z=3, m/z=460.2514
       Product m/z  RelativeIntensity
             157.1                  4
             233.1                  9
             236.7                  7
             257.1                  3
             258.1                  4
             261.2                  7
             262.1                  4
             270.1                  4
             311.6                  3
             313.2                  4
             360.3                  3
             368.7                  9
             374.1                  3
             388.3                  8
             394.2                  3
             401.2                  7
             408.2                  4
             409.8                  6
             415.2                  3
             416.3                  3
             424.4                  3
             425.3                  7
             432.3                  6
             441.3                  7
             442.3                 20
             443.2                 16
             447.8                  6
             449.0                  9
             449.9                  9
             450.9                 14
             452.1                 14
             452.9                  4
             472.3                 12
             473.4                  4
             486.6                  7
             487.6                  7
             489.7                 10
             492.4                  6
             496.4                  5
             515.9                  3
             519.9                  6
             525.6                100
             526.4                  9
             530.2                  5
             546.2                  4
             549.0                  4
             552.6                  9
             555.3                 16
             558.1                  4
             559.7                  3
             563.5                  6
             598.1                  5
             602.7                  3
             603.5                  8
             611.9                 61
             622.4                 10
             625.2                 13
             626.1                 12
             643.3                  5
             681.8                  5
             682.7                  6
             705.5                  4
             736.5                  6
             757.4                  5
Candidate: GVLMEINYALQK (confident)
PTMs: none
Mass error: -0.2 ppm
Intensity explained: 30%
Explained peaks: 157.1 -> b2 | 270.1 -> b3 | 368.7 -> y6++ | 388.3 -> y3 | 401.2 -> b4 | 442.3 -> y4-NH3 | 489.7 -> y8++ | 530.2 -> b5 | 555.3 -> y9++ | 611.9 -> y10++ | 622.4 -> y5 | 643.3 -> b6 | 736.5 -> y6 | 757.4 -> b7

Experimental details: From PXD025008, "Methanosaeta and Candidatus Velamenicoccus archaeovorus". Recorded for this sample: run type: fraction series; organism: Methanosaeta and Candidatus Velamenicoccus archaeovorus (enrichment culture); material: cells; medium: methanogenic medium with limonene as carbon source; extract: 10 000 S pellet (10kS cells); fraction: gel slice 10. The peptides result from digestion with trypsin. Peptides were fragmented with CID and the spectra were recorded on LTQ Orbitrap Velos. Fragment tolerance: 0.5 m/z.